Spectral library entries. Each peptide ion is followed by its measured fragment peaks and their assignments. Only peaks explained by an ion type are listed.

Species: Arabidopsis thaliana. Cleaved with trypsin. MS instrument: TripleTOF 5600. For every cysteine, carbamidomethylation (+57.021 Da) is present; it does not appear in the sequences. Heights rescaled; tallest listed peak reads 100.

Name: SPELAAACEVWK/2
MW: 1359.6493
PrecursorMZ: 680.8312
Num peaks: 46
102.055 4 E immonium
147.112 3 y1
157.096 10 a2
159.091 2 W immonium
185.091 13 b2
199.109 3 internal PE-CO
215.139 4 internal EL-CO
227.102 18 internal PE
243.135 4 internal EL
262.087 3 internal CE-CO
286.141 5 a3
290.078 7 internal CE
296.124 11 b3-H2O
303.112 3 internal AAC
314.134 51 b3
316.165 4 y2-NH3
333.193 24 y2
340.188 11 internal PEL
361.115 7 internal ACE
389.147 10 internal CEV
399.223 11 a4
409.211 3 b4-H2O
411.224 3 internal PELA
427.219 22 b4
432.156 8 internal AACE
432.260 9 y3
470.262 5 a5
480.244 6 b5-H2O
498.254 23 b5
551.281 3 b6-H2O
561.301 5 y4
569.290 11 b6
637.316 7 y11²⁺
640.330 6 b7
671.830 3 precursor-H2O²⁺
721.334 21 y5
792.370 45 y6
863.408 72 y7
916.425 1 y8-H2O
929.407 4 b9
934.444 100 y8
1028.470 6 b10
1047.532 37 y9
1158.554 3 y10-H2O
1176.573 23 y10
1214.553 5 b11
Assignment confidence: 99%